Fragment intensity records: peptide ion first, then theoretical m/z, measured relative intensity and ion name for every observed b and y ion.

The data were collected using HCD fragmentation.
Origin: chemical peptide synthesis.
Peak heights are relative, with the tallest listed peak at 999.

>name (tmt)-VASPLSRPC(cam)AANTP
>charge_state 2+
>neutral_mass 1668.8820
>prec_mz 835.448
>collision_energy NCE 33
[116.071, 90] = y1
[217.118, 110] = y2
[329.239, 689] = b1
[400.276, 519] = b2
[470.793, 100] = b7++
[487.308, 529] = b3
[599.334, 50] = b9++
[634.853, 40] = b10++
[670.371, 120] = b11++
[697.445, 120] = b5
[727.393, 509] = b12++
[730.319, 80] = y7
[777.917, 999] = b13++
[784.477, 70] = b6
[886.420, 30] = y8
[940.578, 70] = b7
[973.452, 60] = y9
[1086.536, 50] = y10
[1183.589, 370] = y11
[1268.698, 20] = b10
[1270.621, 230] = y12
[1339.735, 30] = b11
[1341.658, 480] = y13
[1453.778, 40] = b12

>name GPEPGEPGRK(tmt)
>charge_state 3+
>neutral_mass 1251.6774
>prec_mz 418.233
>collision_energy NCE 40
[155.081, 999] = b2
[266.692, 20] = y2++
[284.124, 200] = b3
[343.729, 679] = y4++
[376.276, 270] = y1
[408.250, 30] = y5++
[436.761, 190] = y6++
[485.288, 769] = y7++
[549.809, 60] = y8++
[686.451, 50] = y4
[872.515, 30] = y6

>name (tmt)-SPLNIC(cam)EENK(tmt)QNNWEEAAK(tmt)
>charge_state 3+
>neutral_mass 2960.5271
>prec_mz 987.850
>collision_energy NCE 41
[317.202, 999] = b1
[376.276, 699] = y1
[414.255, 40] = b2
[447.313, 410] = y2
[518.350, 470] = y3
[527.339, 270] = b3
[641.382, 659] = b4
[647.393, 330] = y4
[754.466, 180] = b5
[776.435, 250] = y5
[822.445, 50] = b10++
[838.462, 30] = y10++
[886.474, 90] = b11++
[895.484, 40] = y11++
[914.497, 80] = b6
[943.496, 40] = b12++
[960.005, 20] = y12++
[962.514, 160] = y6
[1000.517, 60] = b13++
[1024.526, 10] = y13++
[1043.539, 70] = b7
[1076.557, 80] = y7
[1093.557, 20] = b14++
[1104.541, 40] = y14++
[1158.078, 20] = b15++
[1161.083, 10] = y15++
[1172.582, 80] = b8
[1190.600, 90] = y8
[1222.599, 20] = b16++
[1286.625, 50] = b9
[1318.659, 40] = y9

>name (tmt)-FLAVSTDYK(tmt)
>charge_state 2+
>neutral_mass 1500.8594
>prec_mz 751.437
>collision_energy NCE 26
[376.276, 140] = y1
[377.239, 410] = b1
[490.323, 370] = b2
[539.339, 999] = y2
[561.360, 480] = b3
[654.366, 100] = y3
[660.428, 450] = b4
[747.460, 140] = b5
[755.414, 150] = y4
[842.446, 539] = y5
[848.508, 50] = b6
[941.514, 320] = y6
[963.535, 759] = b7
[1012.551, 370] = y7
[1125.635, 320] = y8
[1126.598, 140] = b8

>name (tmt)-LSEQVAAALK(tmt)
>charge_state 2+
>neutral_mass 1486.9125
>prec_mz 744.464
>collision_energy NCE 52
[343.254, 60] = b1
[376.276, 500] = y1
[430.286, 619] = b2
[489.360, 130] = y2
[559.329, 999] = b3
[560.397, 40] = y3
[631.434, 40] = y4
[687.387, 649] = b4
[702.471, 40] = y5
[786.456, 180] = b5
[857.493, 110] = b6
[928.530, 30] = b7

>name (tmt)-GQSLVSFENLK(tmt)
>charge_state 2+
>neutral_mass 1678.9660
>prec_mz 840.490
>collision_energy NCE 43
[287.192, 410] = b1
[376.276, 709] = y1
[415.250, 509] = b2
[489.360, 270] = y2
[502.282, 999] = b3
[603.403, 270] = y3
[615.366, 949] = b4
[697.398, 20] = y10++
[714.435, 519] = b5
[732.445, 140] = y4
[801.467, 310] = b6
[879.514, 110] = y5
[948.535, 100] = b7
[966.546, 200] = y6
[1065.614, 70] = y7
[1077.578, 120] = b8
[1178.698, 20] = y8
[1191.621, 120] = b9
[1265.730, 20] = y9
[1304.705, 30] = b10

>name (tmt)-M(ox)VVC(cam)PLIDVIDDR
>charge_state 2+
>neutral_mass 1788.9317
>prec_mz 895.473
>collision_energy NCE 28
[175.119, 599] = y1
[290.146, 999] = y2
[377.206, 210] = b1
[405.173, 80] = y3
[476.274, 180] = b2
[518.257, 60] = y4
[575.342, 240] = b3
[617.325, 799] = y5
[707.374, 30] = y12++
[732.352, 120] = y6
[735.373, 250] = b4
[845.436, 50] = y7
[945.510, 100] = b6
[1055.573, 450] = y9
[1058.594, 120] = b7
[1173.621, 290] = b8
[1215.604, 390] = y10
[1272.689, 60] = b9
[1314.672, 320] = y11
[1385.773, 40] = b10
[1413.741, 260] = y12
[1500.800, 230] = b11
[1615.827, 130] = b12

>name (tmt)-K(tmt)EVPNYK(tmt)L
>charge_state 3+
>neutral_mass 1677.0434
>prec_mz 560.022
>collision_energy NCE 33
[132.102, 10] = y1
[294.218, 50] = b1++
[358.739, 749] = b2++
[408.273, 999] = b3++
[432.263, 150] = y5++
[456.800, 40] = b4++
[481.797, 20] = y6++
[489.360, 80] = y2
[513.821, 120] = b5++
[587.428, 10] = b1
[595.353, 60] = b6++
[652.423, 80] = y3
[716.471, 70] = b2
[766.466, 80] = y4
[773.982, 20] = b7++
[815.539, 90] = b3
[863.519, 500] = y5
[962.587, 40] = y6
[1091.630, 20] = y7

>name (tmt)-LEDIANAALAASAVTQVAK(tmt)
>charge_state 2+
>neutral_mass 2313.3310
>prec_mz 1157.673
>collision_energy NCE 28
[343.254, 180] = b1
[376.276, 509] = y1
[447.313, 430] = y2
[472.297, 240] = b2
[546.381, 260] = y3
[587.324, 999] = b3
[674.440, 160] = y4
[700.408, 480] = b4
[771.445, 380] = b5
[775.488, 500] = y5
[874.556, 240] = y6
[885.488, 250] = b6
[945.593, 210] = y7
[956.525, 549] = b7
[1027.562, 619] = b8
[1032.625, 549] = y8
[1103.662, 659] = y9
[1140.646, 699] = b9
[1174.699, 739] = y10
[1211.683, 759] = b10
[1282.720, 519] = b11
[1287.783, 400] = y11
[1358.820, 470] = y12
[1369.752, 200] = b12
[1429.858, 180] = y13
[1440.790, 90] = b13
[1539.858, 230] = b14
[1543.901, 310] = y14
[1614.938, 260] = y15
[1728.022, 210] = y16
[1868.033, 100] = b17
[1939.070, 80] = b18

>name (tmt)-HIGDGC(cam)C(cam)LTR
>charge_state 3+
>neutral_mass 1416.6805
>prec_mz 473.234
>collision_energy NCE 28
[175.119, 210] = y1
[184.118, 80] = b1++
[240.660, 90] = b2++
[269.171, 220] = b3++
[275.144, 60] = y4++
[276.167, 230] = y2
[326.684, 569] = b4++
[355.160, 70] = y5++
[355.195, 230] = b5++
[367.229, 999] = b1
[383.670, 40] = y6++
[389.251, 350] = y3
[435.210, 110] = b6++
[480.313, 140] = b2
[515.226, 50] = b7++
[526.237, 60] = y9++
[537.335, 70] = b3
[549.281, 709] = y4
[652.362, 130] = b4
[709.312, 120] = y5
[709.383, 60] = b5
[766.333, 320] = y6
[869.414, 40] = b6
[881.360, 200] = y7
[938.382, 270] = y8